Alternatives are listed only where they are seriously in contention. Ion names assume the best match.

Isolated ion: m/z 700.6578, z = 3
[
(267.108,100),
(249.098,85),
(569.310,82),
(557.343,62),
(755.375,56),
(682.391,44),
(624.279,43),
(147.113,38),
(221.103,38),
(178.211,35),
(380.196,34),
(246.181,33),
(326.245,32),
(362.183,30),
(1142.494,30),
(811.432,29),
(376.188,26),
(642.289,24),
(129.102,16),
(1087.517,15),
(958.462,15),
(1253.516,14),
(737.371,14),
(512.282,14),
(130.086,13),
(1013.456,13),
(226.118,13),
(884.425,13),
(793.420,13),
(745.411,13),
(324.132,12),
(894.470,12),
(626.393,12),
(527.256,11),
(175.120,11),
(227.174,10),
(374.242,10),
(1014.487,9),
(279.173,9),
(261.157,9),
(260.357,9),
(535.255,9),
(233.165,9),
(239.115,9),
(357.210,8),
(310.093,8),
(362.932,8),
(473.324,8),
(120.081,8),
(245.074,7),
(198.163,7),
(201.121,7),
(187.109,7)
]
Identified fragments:
147.11 y(1)
246.18 y(2)
512.28 y(4)
569.31 y(5)
682.39 y(6)
811.43 y(7)
958.46 y(8)
1087.52 y(9)
267.11 b(2)
380.20 b(3)
527.26 b(4)
642.29 b(5)
755.38 b(6)
884.43 b(7)
1013.46 b(8)
1142.49 b(9)
129.10 y(1)-H2O
130.09 y(1)-NH3
357.21 y(3)-H2O
793.42 y(7)-H2O
894.47 y(8)-CH4SO
535.26 y(9)-H2O^2
249.10 b(2)-H2O
362.18 b(3)-H2O
624.28 b(5)-H2O
737.37 b(6)-H2O
239.12 a(2)
324.13 internal GHE
376.19 internal LFD
120.08 imm. F
Sequences that fit:
1) EHLFDLEEEM[Oxidation]EIGHEVK: 99%
Elemental formula: C91H138N22O33S | Monoisotopic mass: 2098.9517 Da | Precursor mass error: -0.1 ppm | Intensity explained: 71% | Bonds covered: 14 of 16 | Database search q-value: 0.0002 | Source protein: UPF0160 protein C27H6.8 (LOC113499403, A0A7E5W621) | Taxon: Trichoplusia ni | Order not shown by the fragments: E1-H2, H14-E15

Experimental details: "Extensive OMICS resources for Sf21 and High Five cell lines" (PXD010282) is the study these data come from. Organisms in this study: Spodoptera frugiperda and Trichoplusia ni. Proteins were proteolysed with trypsin. Note that fragments of known charge are reported as if singly charged.